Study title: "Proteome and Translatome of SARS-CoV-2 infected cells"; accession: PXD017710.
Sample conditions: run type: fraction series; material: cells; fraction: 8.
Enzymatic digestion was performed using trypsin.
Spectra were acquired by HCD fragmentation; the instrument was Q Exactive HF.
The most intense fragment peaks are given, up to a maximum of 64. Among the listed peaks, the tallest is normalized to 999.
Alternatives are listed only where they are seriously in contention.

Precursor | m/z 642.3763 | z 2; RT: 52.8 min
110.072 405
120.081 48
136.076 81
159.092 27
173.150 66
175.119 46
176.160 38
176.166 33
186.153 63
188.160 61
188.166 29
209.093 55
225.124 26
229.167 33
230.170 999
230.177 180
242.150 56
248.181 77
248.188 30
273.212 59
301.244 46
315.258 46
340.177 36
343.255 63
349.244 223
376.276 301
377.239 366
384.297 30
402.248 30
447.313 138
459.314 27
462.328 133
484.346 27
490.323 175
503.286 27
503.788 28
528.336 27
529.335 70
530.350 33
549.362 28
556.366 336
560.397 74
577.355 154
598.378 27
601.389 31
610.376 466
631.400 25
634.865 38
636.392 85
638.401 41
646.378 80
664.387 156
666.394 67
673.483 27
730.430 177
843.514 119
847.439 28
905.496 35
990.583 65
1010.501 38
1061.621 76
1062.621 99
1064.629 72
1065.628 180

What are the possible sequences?
- (tmt)-FISSPM(ox)K(tmt) (prob. 95%)

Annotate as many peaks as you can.
120.081 (immonium F) | 230.170 (cleaved tag) | 349.244 (a1+) | 376.276 (y1+) | 377.239 (b1+) | 459.314 (y2-CH4SO+) | 462.328 (a2+) | 490.323 (b2+) | 549.362 (a3+) | 556.366 (y3-CH4SO+) | 577.355 (b3+) | 610.376 (precursor-CH4SO++) | 636.392 (a4+) | 646.378 (b4-H2O+) | 664.387 (b4+) | 730.430 (y5-CH4SO+) | 843.514 (y6-CH4SO+)

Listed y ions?
y1.

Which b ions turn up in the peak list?
b1, b2, b3 and b4.

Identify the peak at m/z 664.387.
The peak at m/z 664.387 is the ion b4+, which here means the first 4 residues (FISS), charge 1+.

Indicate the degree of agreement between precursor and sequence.
m/z calculated: 642.3753. Resulting error: +1.5 ppm.